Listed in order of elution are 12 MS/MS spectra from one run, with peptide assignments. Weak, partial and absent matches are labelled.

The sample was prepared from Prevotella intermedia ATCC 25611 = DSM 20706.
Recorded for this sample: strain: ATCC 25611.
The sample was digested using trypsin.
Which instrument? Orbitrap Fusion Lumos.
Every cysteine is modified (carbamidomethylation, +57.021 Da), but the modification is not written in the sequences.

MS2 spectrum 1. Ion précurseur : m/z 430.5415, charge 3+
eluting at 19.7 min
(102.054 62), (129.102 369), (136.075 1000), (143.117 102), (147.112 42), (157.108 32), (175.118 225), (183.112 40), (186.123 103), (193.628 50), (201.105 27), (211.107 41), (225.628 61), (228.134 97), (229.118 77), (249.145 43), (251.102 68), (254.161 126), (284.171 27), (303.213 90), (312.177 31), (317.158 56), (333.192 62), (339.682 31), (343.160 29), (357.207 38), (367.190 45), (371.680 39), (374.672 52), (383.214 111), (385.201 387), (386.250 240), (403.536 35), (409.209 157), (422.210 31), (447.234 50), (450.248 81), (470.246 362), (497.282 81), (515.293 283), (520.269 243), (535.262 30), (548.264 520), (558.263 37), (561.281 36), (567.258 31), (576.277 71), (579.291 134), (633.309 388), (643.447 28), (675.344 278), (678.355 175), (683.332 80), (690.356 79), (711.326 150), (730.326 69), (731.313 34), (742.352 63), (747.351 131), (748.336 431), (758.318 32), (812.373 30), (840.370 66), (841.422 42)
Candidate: RPMYYEM(ox)KR [0.99]
PTMs: oxidation on M7
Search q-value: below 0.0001
Ions assigned:
imm Y: 136.075
b(4): 548.264
b(3): 385.201
y(4)-CH4SO: 515.293
a(4): 520.269
y(3)-CH4SO: 386.250
y(1): 175.118
y(5)-CH4SO: 678.355
precursor-CH4SO+++: 409.209
b(5): 711.326
y(4): 579.291
b(2): 254.161
y(2): 303.213
y(3): 450.248
a(5): 683.332
b(6): 840.370
y(5): 742.352
imm E: 102.054
y(3)++: 225.628
y(3)-CH4SO++: 193.628
b(3)-H2O: 367.190
y(6)-CH4SO: 841.422
y(5)++: 371.680
a(3): 357.207
y(4)-H2O: 561.281
y(1)-H2O: 157.108
y(5)-CH4SO++: 339.682
y(8)++: 567.258
y(8)-CH4SO++: 535.262
a(6): 812.373
Another precursor seems to contribute: LNYSAHR, charge 2, m/z 430.72; its peaks: b(2) 228.134, y(2) 312.177, y(3) 383.214, y(4) 470.246, y(5) 633.309, y(6) 747.351

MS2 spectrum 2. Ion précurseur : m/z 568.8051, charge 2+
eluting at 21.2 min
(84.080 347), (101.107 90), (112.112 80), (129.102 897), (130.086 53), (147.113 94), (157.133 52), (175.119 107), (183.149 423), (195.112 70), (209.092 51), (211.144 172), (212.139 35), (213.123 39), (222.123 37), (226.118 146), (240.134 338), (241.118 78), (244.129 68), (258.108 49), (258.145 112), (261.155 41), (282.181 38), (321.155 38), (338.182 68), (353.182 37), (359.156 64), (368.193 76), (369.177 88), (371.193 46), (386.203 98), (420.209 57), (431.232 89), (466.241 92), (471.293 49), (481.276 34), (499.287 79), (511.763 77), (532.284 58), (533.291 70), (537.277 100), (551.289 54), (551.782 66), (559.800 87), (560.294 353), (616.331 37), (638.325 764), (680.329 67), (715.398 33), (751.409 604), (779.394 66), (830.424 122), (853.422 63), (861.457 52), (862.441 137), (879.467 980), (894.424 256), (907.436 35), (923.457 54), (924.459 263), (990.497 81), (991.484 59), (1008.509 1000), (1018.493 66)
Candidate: KEQLATQYR [0.98]
PTMs: none
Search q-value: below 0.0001
Ions assigned:
y(8): 1008.509
y(7): 879.467
y(5): 638.325
y(6): 751.409
precursor-NH3++: 560.294
imm K-NH3: 84.080
b(2)-H2O: 240.134
y(7)-NH3: 862.441
b(2): 258.145
y(1): 175.119
b(3): 386.203
y(3): 466.241
a(1): 101.107
y(7)-H2O++: 431.232
b(3)-NH3: 369.177
precursor-H2O++: 559.800
y(8)-H2O: 990.497
b(4): 499.287
b(2)-NH3: 241.118
b(3)-H2O: 368.193
y(2): 338.182
y(8)-NH3: 991.484
y(7)-H2O: 861.457
internal EQ: 258.108
a(4): 471.293
internal EQL: 371.193
y(2)-NH3: 321.155
internal EQL-H2O: 353.182
b(4)-H2O: 481.276
Another precursor seems to contribute: DKDVM(ox)LGTDK, charge 2, m/z 569.28; its peaks: y(1) 147.113, b(2) 244.129, b(3) 359.156, y(4) 420.209, y(5) 533.291, y(6) 680.329, y(7) 779.394, y(8) 894.424

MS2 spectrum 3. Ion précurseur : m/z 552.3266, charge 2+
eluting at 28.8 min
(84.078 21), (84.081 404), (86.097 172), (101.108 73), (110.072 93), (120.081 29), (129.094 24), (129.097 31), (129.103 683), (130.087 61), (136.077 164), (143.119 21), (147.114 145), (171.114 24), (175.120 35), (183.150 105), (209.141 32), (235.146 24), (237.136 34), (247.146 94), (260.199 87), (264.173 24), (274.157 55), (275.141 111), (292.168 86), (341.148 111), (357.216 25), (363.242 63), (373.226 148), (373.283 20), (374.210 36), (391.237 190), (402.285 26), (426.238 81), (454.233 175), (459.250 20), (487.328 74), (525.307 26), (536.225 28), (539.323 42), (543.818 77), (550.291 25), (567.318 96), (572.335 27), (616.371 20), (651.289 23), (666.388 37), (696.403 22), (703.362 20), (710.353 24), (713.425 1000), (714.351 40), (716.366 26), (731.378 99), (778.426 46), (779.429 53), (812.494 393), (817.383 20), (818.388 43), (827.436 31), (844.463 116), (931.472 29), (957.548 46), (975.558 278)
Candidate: KYVPENILK [0.99]
PTMs: none
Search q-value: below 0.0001
Ions assigned:
y(6): 713.425
y(1)-H2O: 129.103
imm K-NH3: 84.081
y(7): 812.494
y(8): 975.558
b(3): 391.237
internal PENI: 454.233
imm L/I: 86.097
imm Y: 136.077
b(3)-H2O: 373.226
y(1): 147.114
b(7): 844.463
b(2)-NH3: 275.141
internal PEN: 341.148
b(6): 731.378
internal PENIL: 567.318
y(2): 260.199
b(2): 292.168
precursor-NH3++: 543.818
y(4): 487.328
a(1): 101.108
a(3): 363.242
y(1)-NH3: 130.087
b(2)-H2O: 274.157
b(8): 957.548
b(6)-NH3: 714.351
b(3)-NH3: 374.210
b(7)-NH3: 827.436
y(6)++: 357.216
a(2): 264.173
y(6)-NH3: 696.403
y(3): 373.283
y(5): 616.371

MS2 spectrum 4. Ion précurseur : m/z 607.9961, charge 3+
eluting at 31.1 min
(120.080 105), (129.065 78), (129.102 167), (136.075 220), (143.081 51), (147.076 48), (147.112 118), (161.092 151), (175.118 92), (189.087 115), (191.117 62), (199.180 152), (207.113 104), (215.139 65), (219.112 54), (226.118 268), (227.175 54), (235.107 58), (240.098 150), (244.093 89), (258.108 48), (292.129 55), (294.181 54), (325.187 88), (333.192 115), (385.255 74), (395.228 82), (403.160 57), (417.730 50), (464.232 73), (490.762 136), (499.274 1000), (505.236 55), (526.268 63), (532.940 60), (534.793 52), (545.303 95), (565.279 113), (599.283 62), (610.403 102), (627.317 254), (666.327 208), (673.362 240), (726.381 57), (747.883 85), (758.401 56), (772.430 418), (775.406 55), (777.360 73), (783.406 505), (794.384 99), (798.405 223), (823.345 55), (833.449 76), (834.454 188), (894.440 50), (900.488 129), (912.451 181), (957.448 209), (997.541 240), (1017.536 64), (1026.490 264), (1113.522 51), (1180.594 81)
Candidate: ILTADKYEDYPKPLR [0.90]
PTMs: none
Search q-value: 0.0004
Ions assigned:
y(13)++: 798.405
imm Y: 136.075
a(2): 199.180
y(5): 610.403
y(1): 175.118
y(12)++: 747.883
y(9): 1180.594
y(3): 385.255
y(8): 1017.536
b(2): 227.175
Another precursor seems to contribute: TSNEGVTMTFK, charge 2, m/z 607.79; its peaks: y(1) 147.112, b(2) 189.087, y(2) 294.181, y(3) 395.228, y(4) 526.268, y(5) 627.317, y(6) 726.381, y(7) 783.406, y(8) 912.451, y(9) 1026.490, y(10) 1113.522

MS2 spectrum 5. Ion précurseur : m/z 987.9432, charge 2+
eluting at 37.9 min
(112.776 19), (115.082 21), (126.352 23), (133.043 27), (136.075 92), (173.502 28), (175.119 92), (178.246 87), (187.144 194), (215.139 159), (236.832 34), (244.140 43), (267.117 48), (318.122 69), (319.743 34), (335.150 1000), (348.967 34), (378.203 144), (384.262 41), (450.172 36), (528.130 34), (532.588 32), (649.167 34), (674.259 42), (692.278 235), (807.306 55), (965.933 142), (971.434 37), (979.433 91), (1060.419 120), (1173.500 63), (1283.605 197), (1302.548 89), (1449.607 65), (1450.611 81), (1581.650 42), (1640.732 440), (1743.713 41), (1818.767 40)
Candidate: TIYMFELNRDQNDCR [0.99]
PTMs: only the fixed ones
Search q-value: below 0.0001
Ions assigned:
y(2): 335.150
b(13): 1640.732
y(5): 692.278
b(10): 1283.605
a(2): 187.144
b(2): 215.139
b(3): 378.203
y(8)-NH3: 1060.419
imm Y: 136.075
y(1): 175.119
precursor-NH3++: 979.433
y(10)-NH3: 1302.548
y(11)-NH3 iso1: 1450.611
y(2)-NH3: 318.122
y(11)-NH3: 1449.607
y(9)-NH3: 1173.500
y(6): 807.306
y(13)-NH3: 1743.713
y(3): 450.172
imm C(cam): 133.043

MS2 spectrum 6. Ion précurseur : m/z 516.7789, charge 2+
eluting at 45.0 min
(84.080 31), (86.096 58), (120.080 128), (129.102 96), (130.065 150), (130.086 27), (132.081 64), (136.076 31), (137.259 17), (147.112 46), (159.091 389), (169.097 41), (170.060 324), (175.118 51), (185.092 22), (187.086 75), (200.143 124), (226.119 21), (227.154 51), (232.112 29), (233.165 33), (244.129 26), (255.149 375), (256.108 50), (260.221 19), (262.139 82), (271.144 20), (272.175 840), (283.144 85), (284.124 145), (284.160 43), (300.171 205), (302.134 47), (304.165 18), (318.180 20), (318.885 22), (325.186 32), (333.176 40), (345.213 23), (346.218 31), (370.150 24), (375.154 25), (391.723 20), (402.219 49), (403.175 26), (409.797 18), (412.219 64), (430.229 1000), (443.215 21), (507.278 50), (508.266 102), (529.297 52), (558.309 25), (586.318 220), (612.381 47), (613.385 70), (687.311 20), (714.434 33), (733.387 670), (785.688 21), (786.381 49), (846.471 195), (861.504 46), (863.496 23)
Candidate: WLFGVPADK [0.99]
PTMs: none
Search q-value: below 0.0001
Protein: 1-deoxy-D-xylulose 5-phosphate reductoisomerase (dxr, A0A2G8IAV9)
Residues: 227-235
Protein's organism: Prevotella intermedia
Ions assigned:
y(4): 430.229
a(2): 272.175
y(7): 733.387
imm W: 159.091
y(6): 586.318
b(2): 300.171
y(8): 846.471
internal PAD: 284.124
imm F: 120.080
precursor-NH3++: 508.266
y(1)-H2O: 129.102
y(2): 262.139
y(4)-H2O: 412.219
imm L/I: 86.096
y(5): 529.297
y(1): 147.112
internal PA: 169.097
y(3): 333.176
internal GVPA: 325.186
imm K-NH3: 84.080
y(1)-NH3: 130.086
y(2)-H2O: 244.129
internal LFG: 318.180
internal FGV: 304.165

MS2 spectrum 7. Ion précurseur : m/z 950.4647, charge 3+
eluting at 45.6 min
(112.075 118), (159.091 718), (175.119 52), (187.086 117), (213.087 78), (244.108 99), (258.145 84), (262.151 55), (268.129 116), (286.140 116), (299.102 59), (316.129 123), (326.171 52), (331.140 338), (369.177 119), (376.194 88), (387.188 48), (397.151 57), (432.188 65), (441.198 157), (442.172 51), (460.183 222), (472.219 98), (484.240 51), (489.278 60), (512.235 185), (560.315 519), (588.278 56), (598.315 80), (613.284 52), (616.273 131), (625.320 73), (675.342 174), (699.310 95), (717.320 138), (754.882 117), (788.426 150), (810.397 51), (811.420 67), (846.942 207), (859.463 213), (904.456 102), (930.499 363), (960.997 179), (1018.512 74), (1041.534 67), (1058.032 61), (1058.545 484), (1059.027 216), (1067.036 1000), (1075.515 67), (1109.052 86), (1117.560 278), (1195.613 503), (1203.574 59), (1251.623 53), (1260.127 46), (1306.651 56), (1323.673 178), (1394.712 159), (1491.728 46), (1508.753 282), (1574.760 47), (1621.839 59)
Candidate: YPVTPHDEAM(ox)ALGEEATGKDTKGIFR [0.60]; or anything else [0.40]
Ions assigned:
y(14): 1508.753
y(16)++: 846.942
y(14)++: 754.882
y(15)++: 811.420
y(15): 1621.839
y(1): 175.119
y(14)-NH3: 1491.728

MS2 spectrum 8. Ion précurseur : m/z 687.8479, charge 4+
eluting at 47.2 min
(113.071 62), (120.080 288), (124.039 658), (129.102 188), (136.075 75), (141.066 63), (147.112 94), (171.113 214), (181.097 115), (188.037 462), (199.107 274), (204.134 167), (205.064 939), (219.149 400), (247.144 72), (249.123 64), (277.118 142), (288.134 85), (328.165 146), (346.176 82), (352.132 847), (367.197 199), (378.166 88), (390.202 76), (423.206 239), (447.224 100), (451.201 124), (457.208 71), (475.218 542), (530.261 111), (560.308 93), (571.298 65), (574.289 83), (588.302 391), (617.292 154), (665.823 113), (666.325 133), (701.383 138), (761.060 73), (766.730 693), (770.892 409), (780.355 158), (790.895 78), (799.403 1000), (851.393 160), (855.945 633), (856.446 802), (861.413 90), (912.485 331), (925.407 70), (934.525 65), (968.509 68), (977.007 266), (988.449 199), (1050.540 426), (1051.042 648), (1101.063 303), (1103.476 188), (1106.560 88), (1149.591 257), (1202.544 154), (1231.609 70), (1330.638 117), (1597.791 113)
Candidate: GM(ox)FVPTFEIIGPIKVDHAYSYYGK [0.99]
PTMs: oxidation on M2
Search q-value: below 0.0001
Ions assigned:
y(14)++: 799.403
b(2): 205.064
b(3): 352.132
y(15)++ iso1: 856.446
y(20)+++: 766.730
y(18)++ iso1: 1051.042
y(15)++: 855.945
internal PTFE: 475.218
y(18)++: 1050.540
y(13)++: 770.892
internal FV-CO: 219.149
internal PTFEI: 588.302
y(16)++: 912.485
y(19)++: 1101.063
imm F: 120.080
internal PT: 199.107
y(17)++: 977.007
y(20)++: 1149.591
a(4): 423.206
internal IG: 171.113
y(3): 367.197
y(8): 988.449
y(1)-H2O: 129.102
y(9): 1103.476
y(2): 204.134
y(7): 851.393
y(6): 780.355
y(5): 617.292
y(10): 1202.544
internal PTF-H2O: 328.165
internal FE: 277.118
internal PTFEII: 701.383
y(11)++ iso1: 666.325
b(4): 451.201
y(11): 1330.638
internal PT-H2O: 181.097
y(11)++: 665.823
y(14): 1597.791
y(4): 530.261
y(1): 147.112
b(8)-CH4SO: 861.413
internal TFE: 378.166
b(3)-CH4SO: 288.134
internal PTF: 346.176
y(14)-NH3++: 790.895
internal FEI: 390.202
imm Y: 136.075
internal FV: 247.144
b(8): 925.407
internal TF: 249.123
b(2)-CH4SO: 141.066

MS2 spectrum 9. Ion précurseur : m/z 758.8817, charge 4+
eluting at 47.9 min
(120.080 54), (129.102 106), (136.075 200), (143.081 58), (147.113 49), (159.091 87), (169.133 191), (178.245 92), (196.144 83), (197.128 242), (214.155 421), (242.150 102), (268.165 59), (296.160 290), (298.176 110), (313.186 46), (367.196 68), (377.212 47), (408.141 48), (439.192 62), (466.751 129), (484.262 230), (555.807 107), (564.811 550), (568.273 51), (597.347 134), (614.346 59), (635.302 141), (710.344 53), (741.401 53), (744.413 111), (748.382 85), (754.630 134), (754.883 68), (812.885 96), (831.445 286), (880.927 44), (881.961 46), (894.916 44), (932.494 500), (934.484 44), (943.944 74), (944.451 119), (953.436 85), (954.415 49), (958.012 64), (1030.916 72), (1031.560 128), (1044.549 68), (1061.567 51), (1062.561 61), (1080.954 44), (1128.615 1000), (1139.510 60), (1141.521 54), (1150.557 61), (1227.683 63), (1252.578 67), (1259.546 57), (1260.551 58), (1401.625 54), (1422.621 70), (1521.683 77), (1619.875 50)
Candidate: QIAASDAANEWIKDEYVPVTSFIHTAR [0.90]
PTMs: none
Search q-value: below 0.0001
Ions assigned:
y(10): 1128.615
y(10)++: 564.811
y(8): 932.494
a(2): 214.155
b(3)-NH3: 296.160
y(7): 831.445
internal VP: 197.128
y(4): 484.262
imm Y: 136.075
internal VP-CO: 169.133
y(5): 597.347
precursor-NH3++++: 754.630
y(8)++: 466.751
y(9): 1031.560
b(17)-H2O++ iso1: 944.451
y(6): 744.413
internal PVT: 298.176
y(10)-H2O++: 555.807
b(2): 242.150
b(15)-H2O++: 812.885
imm W: 159.091
b(10)-H2O: 953.436
b(17)-H2O++: 943.944
b(4)-NH3: 367.196
precursor-NH3++++ iso1: 754.883
y(11): 1227.683
b(11)-H2O: 1139.510
y(11)++: 614.346
internal AA: 143.081
imm F: 120.080
b(8)-H2O: 710.344
b(6)-H2O: 568.273
b(10)-NH3: 954.415
internal DEY: 408.141
b(3): 313.186
y(15)++: 881.961

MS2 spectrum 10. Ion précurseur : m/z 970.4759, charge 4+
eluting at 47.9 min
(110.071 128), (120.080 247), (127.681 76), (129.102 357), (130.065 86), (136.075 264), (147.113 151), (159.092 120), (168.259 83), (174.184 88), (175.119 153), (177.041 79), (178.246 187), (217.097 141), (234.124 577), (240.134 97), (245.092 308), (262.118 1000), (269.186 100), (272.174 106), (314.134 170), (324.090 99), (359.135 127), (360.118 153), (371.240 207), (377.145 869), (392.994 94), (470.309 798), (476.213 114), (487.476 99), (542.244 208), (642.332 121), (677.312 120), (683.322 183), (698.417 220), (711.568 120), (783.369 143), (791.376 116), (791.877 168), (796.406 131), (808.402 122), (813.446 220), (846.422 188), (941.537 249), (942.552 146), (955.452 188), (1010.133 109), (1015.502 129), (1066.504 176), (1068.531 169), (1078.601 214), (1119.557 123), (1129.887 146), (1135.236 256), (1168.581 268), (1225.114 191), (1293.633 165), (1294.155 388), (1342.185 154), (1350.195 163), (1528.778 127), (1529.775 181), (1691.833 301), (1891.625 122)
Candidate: NFDVPTDLDYLHITTNNTIYGTEYHKDLDVPVR [0.99]
PTMs: none
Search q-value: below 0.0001
Protein: Phosphoserine aminotransferase (serC, A0A2D3L5L3)
Residues: 130-162
Protein's organism: Prevotella intermedia
Ions assigned:
b(2): 262.118
b(3): 377.145
y(4): 470.309
a(2): 234.124
b(2)-NH3: 245.092
y(14): 1691.833
y(20)++: 1168.581
imm Y: 136.075
y(29)+++: 1135.236
y(8): 941.537
imm F: 120.080
y(7): 813.446
y(6): 698.417
y(9): 1078.601
internal PTDLD: 542.244
y(3): 371.240
y(21)++: 1225.114
y(14)++: 846.422
y(13) iso1: 1529.775
internal PTD: 314.134
precursor+++: 1293.633
y(23)++: 1350.195
b(3)-NH3: 360.118
y(1): 175.119
imm H: 110.071
b(3)-H2O: 359.135
y(13): 1528.778
b(4): 476.213

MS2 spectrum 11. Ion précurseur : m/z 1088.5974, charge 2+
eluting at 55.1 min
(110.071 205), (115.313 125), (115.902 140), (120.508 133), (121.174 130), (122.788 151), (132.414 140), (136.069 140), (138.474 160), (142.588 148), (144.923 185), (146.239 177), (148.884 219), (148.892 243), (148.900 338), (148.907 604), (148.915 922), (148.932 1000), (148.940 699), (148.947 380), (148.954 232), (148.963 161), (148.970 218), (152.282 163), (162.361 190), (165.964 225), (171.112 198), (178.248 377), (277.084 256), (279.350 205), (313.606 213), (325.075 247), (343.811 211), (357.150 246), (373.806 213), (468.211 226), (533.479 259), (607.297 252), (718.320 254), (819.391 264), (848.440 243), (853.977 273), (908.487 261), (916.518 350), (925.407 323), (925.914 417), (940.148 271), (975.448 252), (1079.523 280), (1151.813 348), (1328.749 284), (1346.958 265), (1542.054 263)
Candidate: GNNAIHQLIDLALLQNGMLK [0.90]
PTMs: none
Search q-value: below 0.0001
Ions assigned:
y(8): 916.518
y(12): 1328.749
y(15)++: 853.977
b(7)-NH3: 718.320
b(6): 607.297
b(4): 357.150
b(8): 848.440
imm H: 110.071

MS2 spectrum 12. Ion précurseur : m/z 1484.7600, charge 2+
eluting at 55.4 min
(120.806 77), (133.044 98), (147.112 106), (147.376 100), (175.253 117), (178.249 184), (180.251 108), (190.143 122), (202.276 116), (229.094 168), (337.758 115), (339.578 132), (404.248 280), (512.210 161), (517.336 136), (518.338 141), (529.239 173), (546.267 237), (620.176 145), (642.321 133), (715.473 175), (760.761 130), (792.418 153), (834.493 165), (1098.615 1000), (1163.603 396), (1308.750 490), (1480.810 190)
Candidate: GINNFIMGAVDQQTGNPLPNGDVVISGIK [0.90]
PTMs: none
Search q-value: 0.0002
Protein: Uncharacterized protein (CUB97_09355, A0A2M8MBF3)
Residues: 199-227
Protein's organism: Prevotella intermedia
Ions assigned:
y(11): 1098.615
y(13): 1308.750
y(4): 404.248
b(5): 546.267
y(7): 715.473
b(5)-NH3: 529.239
internal NN: 229.094
y(5): 517.336
b(6)-NH3: 642.321
y(1): 147.112